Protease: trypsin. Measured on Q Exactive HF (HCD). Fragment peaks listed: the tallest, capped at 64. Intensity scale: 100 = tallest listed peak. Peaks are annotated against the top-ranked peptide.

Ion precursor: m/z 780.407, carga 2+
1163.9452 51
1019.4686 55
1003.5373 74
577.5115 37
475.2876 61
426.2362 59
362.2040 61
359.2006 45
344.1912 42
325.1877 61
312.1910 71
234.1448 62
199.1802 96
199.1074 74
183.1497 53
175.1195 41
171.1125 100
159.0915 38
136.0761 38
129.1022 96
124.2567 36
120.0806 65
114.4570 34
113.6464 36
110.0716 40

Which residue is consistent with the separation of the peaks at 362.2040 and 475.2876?
Between the peaks lies a gap of 113.0836, matching leucine or isoleucine (L/I), for which the residue mass is 113.0841.

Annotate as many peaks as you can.
234.1448 y2, 362.2040 y3, 475.2876 y4, 1003.5373 y9, 199.1074 b2, 312.1910 b3, 426.2362 b4, 129.1022 y1-H2O, 344.1912 y3-H2O, 171.1125 a2, 325.1877 internal-PLN

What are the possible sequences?
- TPLNMTENALLQSK	0.99

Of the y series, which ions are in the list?
y2, y3, y4 and y9.